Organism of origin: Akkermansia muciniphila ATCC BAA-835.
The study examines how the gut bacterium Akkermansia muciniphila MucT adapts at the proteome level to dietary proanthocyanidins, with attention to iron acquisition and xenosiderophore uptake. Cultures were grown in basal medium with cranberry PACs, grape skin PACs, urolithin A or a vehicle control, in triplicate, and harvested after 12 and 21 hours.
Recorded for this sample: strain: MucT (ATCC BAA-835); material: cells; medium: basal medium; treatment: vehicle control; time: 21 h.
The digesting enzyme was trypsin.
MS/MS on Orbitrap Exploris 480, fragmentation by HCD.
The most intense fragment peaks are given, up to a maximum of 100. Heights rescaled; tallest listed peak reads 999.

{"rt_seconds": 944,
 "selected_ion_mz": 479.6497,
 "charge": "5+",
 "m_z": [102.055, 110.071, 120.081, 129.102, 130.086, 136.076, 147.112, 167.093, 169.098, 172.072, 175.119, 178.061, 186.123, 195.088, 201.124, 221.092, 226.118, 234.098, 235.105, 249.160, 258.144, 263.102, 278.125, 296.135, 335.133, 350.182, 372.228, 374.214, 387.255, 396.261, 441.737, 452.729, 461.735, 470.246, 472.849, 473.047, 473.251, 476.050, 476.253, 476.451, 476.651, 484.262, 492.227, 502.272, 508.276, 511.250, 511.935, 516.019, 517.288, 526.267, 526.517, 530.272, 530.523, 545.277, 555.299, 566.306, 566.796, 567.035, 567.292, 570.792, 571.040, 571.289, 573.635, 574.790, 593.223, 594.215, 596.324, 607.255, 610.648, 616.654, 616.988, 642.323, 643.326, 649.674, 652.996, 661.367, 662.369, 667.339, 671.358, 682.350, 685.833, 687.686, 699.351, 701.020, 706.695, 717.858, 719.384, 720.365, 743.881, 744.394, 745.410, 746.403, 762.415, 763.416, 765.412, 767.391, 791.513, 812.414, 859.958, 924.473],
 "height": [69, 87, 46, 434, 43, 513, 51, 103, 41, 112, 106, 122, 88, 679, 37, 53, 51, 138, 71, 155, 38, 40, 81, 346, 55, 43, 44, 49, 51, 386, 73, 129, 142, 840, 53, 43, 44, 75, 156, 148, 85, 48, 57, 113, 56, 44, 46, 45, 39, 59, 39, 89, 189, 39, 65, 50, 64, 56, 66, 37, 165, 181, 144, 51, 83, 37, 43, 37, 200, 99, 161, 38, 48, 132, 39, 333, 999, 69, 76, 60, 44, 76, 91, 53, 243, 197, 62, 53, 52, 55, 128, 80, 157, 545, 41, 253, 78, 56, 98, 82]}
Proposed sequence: IYGNVEGKVTSDRCELKQQAR
Match probability: 99%
Elemental formula: C100H168N32O34S
Calculated mass: 2393.2121 Da
Organism: Akkermansia muciniphila
Fragment ions: {"y1": 175.119, "y3": 374.214, "y4": 502.272, "y6++": 372.228, "y9++": 566.306, "y11++": 667.339, "y12++": 717.858, "y13++": 767.391, "y13+++": 511.935, "y15++": 859.958, "y15+++": 573.635, "y16++": 924.473, "y16+++": 616.654, "y17+++": 649.674, "y18+++": 687.686, "y19+++": 706.695, "y4-H2O": 484.262, "a2": 249.160, "parent-H2O^5": 476.050, "internal YGN": 335.133, "immonium E": 102.055, "immonium Y": 136.076, "parent-H2O^5 13C": 476.253, "parent-H2O^5 13C2": 476.451, "parent-H2O^5 13C3": 476.651, "y16+++ 13C": 616.988}